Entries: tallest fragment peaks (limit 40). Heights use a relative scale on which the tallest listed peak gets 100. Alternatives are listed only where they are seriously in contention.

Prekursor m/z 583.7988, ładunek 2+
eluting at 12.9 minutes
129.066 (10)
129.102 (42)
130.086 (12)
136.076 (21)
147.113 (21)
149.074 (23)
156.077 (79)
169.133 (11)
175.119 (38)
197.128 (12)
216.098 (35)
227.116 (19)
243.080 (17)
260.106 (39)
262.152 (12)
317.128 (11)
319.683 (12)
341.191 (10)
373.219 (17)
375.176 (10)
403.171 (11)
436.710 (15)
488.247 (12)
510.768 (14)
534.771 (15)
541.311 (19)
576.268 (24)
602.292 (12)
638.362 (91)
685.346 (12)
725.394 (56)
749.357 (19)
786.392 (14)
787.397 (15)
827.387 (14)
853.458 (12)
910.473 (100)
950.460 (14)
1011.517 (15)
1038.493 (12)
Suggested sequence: KGPEDTAQLAH (75%)
Fragment annotation: y(1) at 156.077; y(2) at 227.116; b(10) at 1011.517; b(8) at 827.387; y(10) at 1038.493

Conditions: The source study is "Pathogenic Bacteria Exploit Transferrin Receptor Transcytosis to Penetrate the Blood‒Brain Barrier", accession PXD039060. In terms of species, the sample is from Homo sapiens. Sample details: strain: HBMEC (human brain microvascular endothelial cells). enzyme=trypsin. Tandem mass spectra were obtained on Q Exactive HF by means of HCD fragmentation.